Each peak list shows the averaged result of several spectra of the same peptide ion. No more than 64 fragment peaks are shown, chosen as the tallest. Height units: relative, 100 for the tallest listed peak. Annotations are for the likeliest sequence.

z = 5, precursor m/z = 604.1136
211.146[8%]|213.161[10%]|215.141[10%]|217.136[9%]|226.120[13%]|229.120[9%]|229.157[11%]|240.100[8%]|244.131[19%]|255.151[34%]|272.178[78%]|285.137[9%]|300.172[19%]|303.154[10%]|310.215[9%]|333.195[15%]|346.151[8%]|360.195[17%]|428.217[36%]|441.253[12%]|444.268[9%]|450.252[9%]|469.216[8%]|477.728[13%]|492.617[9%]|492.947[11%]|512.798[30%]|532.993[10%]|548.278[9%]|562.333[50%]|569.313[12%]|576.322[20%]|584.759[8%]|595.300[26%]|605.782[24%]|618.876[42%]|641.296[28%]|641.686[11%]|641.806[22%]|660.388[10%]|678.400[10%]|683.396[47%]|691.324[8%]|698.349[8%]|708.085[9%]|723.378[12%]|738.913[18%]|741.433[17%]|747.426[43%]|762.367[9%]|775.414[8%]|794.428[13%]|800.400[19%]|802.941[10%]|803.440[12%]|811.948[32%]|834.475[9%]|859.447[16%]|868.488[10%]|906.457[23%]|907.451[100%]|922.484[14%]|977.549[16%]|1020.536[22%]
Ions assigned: 450.252 y4, 660.388 y6 +PL, 444.268 y8²⁺ +RA, 512.798 y9²⁺ +H, 562.333 y10²⁺ +V, 618.876 y11²⁺ +I, 683.396 y12²⁺ +E, 747.426 y13²⁺ +Q, 811.948 y14²⁺ +E, 868.488 y15²⁺ +L, 240.100 b2 +Q[Gln->pyro-Glu]Q, 691.324 b6, 605.782 b10²⁺, 641.296 b11²⁺ +A, 762.367 b13²⁺ +LE, 738.913 y13-NH3²⁺, 802.941 y14-H2O²⁺, 803.440 y14-NH3²⁺, 641.806 b11²⁺ 13C
Sequence: Q[Gln->pyro-Glu]QHKADQYLDALEQEIVHRAPLFAGR
Confidence: 0.99
Chemical formula: C134H206N40O40; Monoisotopic mass: 3015.5315 Da; Intensity explained: 35%; Protein: Oxygen-independent coproporphyrinogen III oxidase (hemN, P32131); Protein positions: 78-103; Protein's organism: Escherichia coli; Order taken from the database: Q1-Q2, H3-D6, Q7-D10, R19-A20, P21-L22, F23-R26

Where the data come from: Sample source (organism): Escherichia coli. Fragmentation = HCD.